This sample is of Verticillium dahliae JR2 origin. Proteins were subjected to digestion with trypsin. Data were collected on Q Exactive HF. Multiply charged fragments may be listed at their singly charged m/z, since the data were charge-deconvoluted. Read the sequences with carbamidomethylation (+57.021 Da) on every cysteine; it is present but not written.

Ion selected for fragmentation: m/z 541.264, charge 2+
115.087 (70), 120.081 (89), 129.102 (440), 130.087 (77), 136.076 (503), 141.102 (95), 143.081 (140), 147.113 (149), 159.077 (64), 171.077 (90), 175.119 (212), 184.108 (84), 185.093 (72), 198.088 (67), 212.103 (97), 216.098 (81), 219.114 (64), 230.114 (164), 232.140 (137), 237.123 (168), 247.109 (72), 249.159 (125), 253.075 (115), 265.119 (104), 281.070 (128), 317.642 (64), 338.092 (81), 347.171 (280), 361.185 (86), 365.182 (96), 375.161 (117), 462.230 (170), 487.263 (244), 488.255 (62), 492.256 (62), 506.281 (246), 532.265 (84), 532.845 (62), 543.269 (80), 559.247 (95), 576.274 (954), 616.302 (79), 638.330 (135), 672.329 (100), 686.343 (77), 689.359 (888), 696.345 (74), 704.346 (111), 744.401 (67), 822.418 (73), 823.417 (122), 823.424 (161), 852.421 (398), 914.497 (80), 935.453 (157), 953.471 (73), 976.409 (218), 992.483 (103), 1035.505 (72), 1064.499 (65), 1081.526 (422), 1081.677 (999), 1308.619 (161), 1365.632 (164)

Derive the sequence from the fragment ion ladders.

The precursor m/z of 541.264 at charge 2+ translates to a neutral mass of 1080.513 Da.

For the y series, read from the C-terminus and start from water plus a proton (19.018):
y1 175.119: +156.101 = R
y2 232.140: +57.021 = G
y3 361.185: +129.045 = E
y4 462.230: +101.045 = T
y5 576.274: +114.044 = N
y6 689.359: +113.085 = L/I
y7 852.421: +163.062 = Y
y8 953.471: +101.050 = T
Remaining mass between the last y ion and MH+: 128.05 = possibly Q, or A + G (order not shown)

These singly charged ions give only part of the sequence: <gap 128.05>TYLNTEGR. I and L are not distinguished.

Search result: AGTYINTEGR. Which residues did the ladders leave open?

Gap 128.05 -> AG (128.059)
Its calculated mass is 1080.520 Da, and the precursor gives 1080.513.

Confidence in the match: fairly high, 90%
Assignments: 175.119 = y1; 232.140 = y2; 361.185 = y3; 462.230 = y4; 576.274 = y5; 689.359 = y6; 852.421 = y7; 953.471 = y8; 230.114 = b3; 559.247 = y5-NH3; 672.329 = y6-NH3; 935.453 = y8-H2O; 992.483 = y9-H2O; 212.103 = b3-H2O; 488.255 = b5-H2O; 532.265 = precursor-H2O²⁺; 1081.526 = precursor; 159.077 = int(GT); 198.088 = int(NT-H2O); 216.098 = int(NT); 237.123 = int(TY-CO); 247.109 = int(TY-H2O); 265.119 = int(TY); 136.076 = imm Y